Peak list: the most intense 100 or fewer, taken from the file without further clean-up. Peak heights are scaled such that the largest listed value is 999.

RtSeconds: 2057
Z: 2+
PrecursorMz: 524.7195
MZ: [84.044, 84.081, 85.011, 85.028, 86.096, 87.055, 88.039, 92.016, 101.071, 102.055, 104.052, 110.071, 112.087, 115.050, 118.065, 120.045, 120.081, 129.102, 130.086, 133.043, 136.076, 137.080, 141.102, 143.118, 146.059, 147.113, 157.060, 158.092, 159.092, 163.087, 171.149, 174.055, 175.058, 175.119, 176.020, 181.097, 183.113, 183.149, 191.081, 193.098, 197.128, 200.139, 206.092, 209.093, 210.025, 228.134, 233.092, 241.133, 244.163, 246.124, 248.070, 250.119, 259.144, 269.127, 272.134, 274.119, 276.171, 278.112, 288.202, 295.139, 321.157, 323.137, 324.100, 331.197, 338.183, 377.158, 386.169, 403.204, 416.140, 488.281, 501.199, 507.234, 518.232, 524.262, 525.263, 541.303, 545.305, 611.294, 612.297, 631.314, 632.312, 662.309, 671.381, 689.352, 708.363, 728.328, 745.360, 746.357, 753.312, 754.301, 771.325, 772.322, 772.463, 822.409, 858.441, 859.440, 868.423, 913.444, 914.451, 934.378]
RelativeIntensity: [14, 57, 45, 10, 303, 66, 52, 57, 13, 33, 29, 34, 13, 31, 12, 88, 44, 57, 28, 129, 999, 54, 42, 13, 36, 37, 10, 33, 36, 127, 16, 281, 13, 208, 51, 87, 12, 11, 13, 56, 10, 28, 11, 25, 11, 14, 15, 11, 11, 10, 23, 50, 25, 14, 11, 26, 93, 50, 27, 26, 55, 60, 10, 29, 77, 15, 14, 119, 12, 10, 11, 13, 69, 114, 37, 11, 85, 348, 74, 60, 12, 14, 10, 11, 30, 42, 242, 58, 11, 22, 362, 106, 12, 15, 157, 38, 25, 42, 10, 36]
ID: GGYC[+57.0215]SWYR [0.99]
Modifications: carbamidomethylation on C4
Elemental formula: C47H61N13O13S
Calculated monoisotopic mass: 1047.4233 Da
Precursor error: +1.1 ppm
Measured neutral mass: 1047.424 Da
Peak assignments: 175.119 = y1; 338.183 = y2; 611.294 = y4; 771.325 = y5; 386.169 = y5(2+); 934.378 = y6; 115.050 = b2; 278.112 = b3; 158.092 = y1-17; 321.157 = y2-17; 507.234 = y3-17; 753.312 = y5-18; 754.301 = y5-17; 377.158 = y5-18(2+); 87.055 = a2; 250.119 = a3; 246.124 = SW-28 internal; 248.070 = C[+57.0215]S internal; 274.119 = SW internal; 324.100 = YC[+57.0215] internal; 112.087 = imm R-17; 133.043 = imm C(cam); 136.076 = imm Y; 159.092 = imm W; 137.080 = imm Y isotope; 612.297 = y4 isotope; 772.322 = y5 isotope

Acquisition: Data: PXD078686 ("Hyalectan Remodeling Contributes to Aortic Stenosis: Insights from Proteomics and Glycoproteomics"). The specimen is from Homo sapiens. Sample conditions: material: aortic valve leaflet; extract: 4 M guanidine hydrochloride extract (core matrisome), deglycosylated. Digestion of the proteins employed trypsin. Instrument and fragmentation method: Q Exactive HF, HCD.